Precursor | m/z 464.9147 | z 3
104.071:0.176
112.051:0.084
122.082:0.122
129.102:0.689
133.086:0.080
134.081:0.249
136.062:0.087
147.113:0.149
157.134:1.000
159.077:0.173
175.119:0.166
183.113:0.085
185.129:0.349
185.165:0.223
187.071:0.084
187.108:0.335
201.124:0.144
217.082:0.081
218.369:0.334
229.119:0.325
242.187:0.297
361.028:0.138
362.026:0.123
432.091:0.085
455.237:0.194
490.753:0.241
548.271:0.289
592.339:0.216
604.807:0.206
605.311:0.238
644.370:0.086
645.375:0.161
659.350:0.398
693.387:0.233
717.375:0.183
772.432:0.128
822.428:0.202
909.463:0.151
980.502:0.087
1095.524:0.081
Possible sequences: {"ALLDASETTSTRK": "99%"}
Formula: C57H101N17O23; Theoretical neutral mass: 1391.7256 Da; Share of listed intensity explained: 50%; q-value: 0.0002; Protein: E3 ubiquitin/ISG15 ligase TRIM25 (TRIM25, Q14258); Position in protein: 250-262; Protein's organism: Homo sapiens
Annotation:
104.071:0.176 "unassigned"
112.051:0.084 "unassigned"
122.082:0.122 "unassigned"
129.102:0.689 "y1-H2O"
133.086:0.080 "unassigned"
134.081:0.249 "unassigned"
136.062:0.087 "unassigned"
147.113:0.149 "y1"
157.134:1.000 "a2"
159.077:0.173 "unassigned"
175.119:0.166 "unassigned"
183.113:0.085 "unassigned"
185.129:0.349 "b2"
185.165:0.223 "unassigned"
187.071:0.084 "unassigned"
187.108:0.335 "unassigned"
201.124:0.144 "unassigned"
217.082:0.081 "unassigned"
218.369:0.334 "unassigned"
229.119:0.325 "unassigned"
242.187:0.297 "unassigned"
361.028:0.138 "unassigned"
362.026:0.123 "unassigned"
432.091:0.085 "unassigned"
455.237:0.194 "y8^2"
490.753:0.241 "y9^2"
548.271:0.289 "y10^2"
592.339:0.216 "y5"
604.807:0.206 "y11^2"
605.311:0.238 "y11^2+i"
644.370:0.086 "unassigned"
645.375:0.161 "unassigned"
659.350:0.398 "unassigned"
693.387:0.233 "y6"
717.375:0.183 "unassigned"
772.432:0.128 "unassigned"
822.428:0.202 "y7"
909.463:0.151 "y8"
980.502:0.087 "y9"
1095.524:0.081 "y10"

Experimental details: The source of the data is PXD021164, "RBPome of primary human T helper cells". The sample was prepared from Homo sapiens. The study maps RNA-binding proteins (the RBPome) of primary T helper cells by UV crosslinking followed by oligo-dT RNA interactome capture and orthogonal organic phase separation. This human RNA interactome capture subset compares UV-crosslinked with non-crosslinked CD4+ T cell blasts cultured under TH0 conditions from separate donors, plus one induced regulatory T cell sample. Sample details: material: induced regulatory CD4+ T cells; treatment: UV crosslinking; extract: oligo-dT RNA interactome capture eluate, RNase treated. Proteins were cut into peptides with trypsin. Instrument: Q Exactive HF, HCD.